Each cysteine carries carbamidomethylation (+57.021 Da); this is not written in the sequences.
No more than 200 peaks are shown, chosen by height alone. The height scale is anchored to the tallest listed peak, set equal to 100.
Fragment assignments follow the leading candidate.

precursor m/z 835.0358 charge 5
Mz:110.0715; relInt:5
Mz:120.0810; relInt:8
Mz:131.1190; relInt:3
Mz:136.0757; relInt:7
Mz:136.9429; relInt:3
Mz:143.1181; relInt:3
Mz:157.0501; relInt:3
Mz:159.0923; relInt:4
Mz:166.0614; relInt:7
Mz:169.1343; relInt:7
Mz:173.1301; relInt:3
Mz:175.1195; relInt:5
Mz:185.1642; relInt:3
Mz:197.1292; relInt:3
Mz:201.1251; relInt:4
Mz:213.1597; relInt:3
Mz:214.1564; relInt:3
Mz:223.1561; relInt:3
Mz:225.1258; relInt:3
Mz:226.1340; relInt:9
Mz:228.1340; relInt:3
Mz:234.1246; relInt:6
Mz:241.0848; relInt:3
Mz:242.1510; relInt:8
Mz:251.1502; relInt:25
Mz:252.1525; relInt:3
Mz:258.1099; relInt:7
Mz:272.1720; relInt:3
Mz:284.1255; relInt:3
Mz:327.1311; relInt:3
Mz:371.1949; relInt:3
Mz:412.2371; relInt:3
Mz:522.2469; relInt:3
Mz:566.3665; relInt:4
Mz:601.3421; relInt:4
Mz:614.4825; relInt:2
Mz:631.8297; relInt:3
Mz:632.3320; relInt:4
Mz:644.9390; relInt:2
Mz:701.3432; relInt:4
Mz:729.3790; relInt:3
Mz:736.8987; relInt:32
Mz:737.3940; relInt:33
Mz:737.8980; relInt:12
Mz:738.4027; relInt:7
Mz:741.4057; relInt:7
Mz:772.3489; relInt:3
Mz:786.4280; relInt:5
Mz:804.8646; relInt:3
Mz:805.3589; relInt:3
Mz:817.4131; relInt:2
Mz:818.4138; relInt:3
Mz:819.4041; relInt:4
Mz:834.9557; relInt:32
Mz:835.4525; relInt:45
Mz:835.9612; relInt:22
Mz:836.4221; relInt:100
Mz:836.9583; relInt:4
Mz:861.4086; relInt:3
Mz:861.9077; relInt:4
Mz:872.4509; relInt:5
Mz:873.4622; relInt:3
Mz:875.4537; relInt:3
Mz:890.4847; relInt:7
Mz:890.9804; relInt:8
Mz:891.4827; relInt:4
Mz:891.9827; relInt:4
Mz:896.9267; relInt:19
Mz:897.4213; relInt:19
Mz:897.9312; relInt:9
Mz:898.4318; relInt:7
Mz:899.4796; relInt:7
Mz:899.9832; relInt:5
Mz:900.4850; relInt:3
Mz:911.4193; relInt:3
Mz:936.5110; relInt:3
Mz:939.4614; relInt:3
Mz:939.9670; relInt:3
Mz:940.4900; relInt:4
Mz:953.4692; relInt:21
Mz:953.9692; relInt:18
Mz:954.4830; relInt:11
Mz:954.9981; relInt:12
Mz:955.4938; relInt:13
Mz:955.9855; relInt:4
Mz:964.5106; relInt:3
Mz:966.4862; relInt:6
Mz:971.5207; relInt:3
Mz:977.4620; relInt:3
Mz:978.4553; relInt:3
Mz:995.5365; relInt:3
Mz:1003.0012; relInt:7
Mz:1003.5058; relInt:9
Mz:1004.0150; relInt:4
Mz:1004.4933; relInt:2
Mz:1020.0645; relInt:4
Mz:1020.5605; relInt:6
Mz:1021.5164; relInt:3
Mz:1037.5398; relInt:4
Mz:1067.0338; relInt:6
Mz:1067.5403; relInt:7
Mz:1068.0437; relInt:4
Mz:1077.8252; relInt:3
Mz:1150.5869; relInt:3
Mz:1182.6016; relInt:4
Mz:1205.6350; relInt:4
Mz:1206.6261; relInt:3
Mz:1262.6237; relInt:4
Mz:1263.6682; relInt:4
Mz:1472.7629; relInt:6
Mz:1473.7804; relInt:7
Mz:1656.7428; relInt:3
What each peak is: y1 +R 175.1195 | y2 +P 272.1720 | y6 741.4057 | y7 +M 872.4509 | y8 +V 971.5207 | y10 +PH 1205.6350 | y11++ +G 631.8297 | y13++ +PL 736.8987 | y14++ +V 786.4280 | y16++ +EP 899.4796 | b2 +LH 251.1502 | b13++ 804.8646 | b14++ +I 861.4086 | b15++ +A 896.9267 | b16++ +L 953.4692 | b17++ +V 1003.0012 | b18++ +Q 1067.0338 | y16-H2O++ 890.4847 | y17-NH3++ 954.9981 | a2 223.1561 | PV-CO internal 169.1343 | LV-CO internal 185.1642 | PV internal 197.1292 | LV internal 213.1597 | IQ-CO internal 214.1564 | NI internal 228.1340 | IQ internal 242.1510 | QE internal 258.1099 | LQE internal 371.1949 | immonium H 110.0715 | immonium F 120.0810 | immonium Y 136.0757 | b2 M+1 252.1525 | y11++ M+1 632.3320 | y13++ M+1 737.3940 | y13++ M+2 737.8980 | y13++ M+3 738.4027 | b13++ M+1 805.3589 | b14++ M+1 861.9077 | y7 M+1 873.4622 | y16-H2O++ M+1 890.9804 | y16-H2O++ M+2 891.4827 | y16-H2O++ M+3 891.9827 | b15++ M+1 897.4213 | y16++ M+1 899.9832 | y16++ M+2 900.4850 | b16++ M+1 953.9692 | y17-NH3++ M+1 955.4938 | b17++ M+1 1003.5058 | b17++ M+2 1004.0150 | b18++ M+1 1067.5403 | b18++ M+2 1068.0437
Plausible peptides:
- LHPDFNIQNYNHDIALVQLQEPVPLGPHVMPVCLPR - highly likely
Calculated monoisotopic mass: 4170.1295 Da
Explained intensity: 50%
Backbone bonds with an ion: 17 of 35
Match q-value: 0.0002
Species: Homo sapiens
Precursor neutral mass: 4170.143 Da
Peptide ends: one end was not made by the enzyme

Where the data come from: Sample from Homo sapiens. Recorded for this sample: material: hemodialysis membrane eluate; clinical group: end stage renal disease; treatment: hemodialysis; extract: chaotropic buffer elution; time: day 5; method: Orbitrap Exploris 480 with FAIMS. Protease used: trypsin. The method of fragmentation was HCD.